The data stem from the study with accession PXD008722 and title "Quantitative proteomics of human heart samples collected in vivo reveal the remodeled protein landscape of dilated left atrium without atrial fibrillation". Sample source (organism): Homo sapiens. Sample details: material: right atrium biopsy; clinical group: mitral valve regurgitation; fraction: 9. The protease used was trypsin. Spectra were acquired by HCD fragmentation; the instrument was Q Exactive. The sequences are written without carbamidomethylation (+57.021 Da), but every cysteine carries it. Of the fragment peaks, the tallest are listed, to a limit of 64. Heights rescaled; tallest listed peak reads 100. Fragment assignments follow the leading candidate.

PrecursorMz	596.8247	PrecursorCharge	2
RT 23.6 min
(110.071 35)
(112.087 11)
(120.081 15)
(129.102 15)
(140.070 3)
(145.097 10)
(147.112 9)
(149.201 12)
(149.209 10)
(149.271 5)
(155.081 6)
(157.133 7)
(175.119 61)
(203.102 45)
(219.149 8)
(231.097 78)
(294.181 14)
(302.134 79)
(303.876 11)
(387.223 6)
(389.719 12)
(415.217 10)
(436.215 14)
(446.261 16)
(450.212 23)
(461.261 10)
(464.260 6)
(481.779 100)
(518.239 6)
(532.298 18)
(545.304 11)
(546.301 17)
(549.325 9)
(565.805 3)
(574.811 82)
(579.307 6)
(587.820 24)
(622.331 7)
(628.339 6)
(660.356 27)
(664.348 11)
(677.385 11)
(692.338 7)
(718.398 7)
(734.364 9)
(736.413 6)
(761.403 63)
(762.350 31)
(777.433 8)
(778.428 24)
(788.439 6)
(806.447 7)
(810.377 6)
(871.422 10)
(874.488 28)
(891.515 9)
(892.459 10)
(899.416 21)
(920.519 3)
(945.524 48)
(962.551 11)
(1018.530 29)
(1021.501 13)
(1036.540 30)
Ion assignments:
- y1 +R, 175.119
- y4 +AFR, 549.325
- y5 +Q, 677.385
- y6 +T, 778.428
- y6(2+), 389.719
- y7 +L, 891.515
- y7(2+), 446.261
- y8 +A, 962.551
- y8(2+), 481.779
- y9(2+) +E, 546.301
- b2 +TE, 231.097
- b3 +A, 302.134
- b4 +L, 415.217
- b9, 1018.530
- y3-17, 461.261
- y4-17, 532.298
- y5-17, 660.356
- y6-17, 761.403
- y7-17, 874.488
- y8-17, 945.524
- a2, 203.102
- a4, 387.223
- prec-18(2+), 587.820
- imm. R-17, 112.087
- imm. F, 120.081
Suggested sequence: TEALTQAFRR (confidence 0.99)
Elemental formula: C51H85N17O16
Intensity explained: 61%
Cleavages seen: 7 of 9
Source protein: RuvB-like 2 (RUVBL2, Q9Y230)
Protein positions: 116-125
Organism: Homo sapiens
Neutral mass: 1191.635 Da
Stretches of unproven order: A7-R9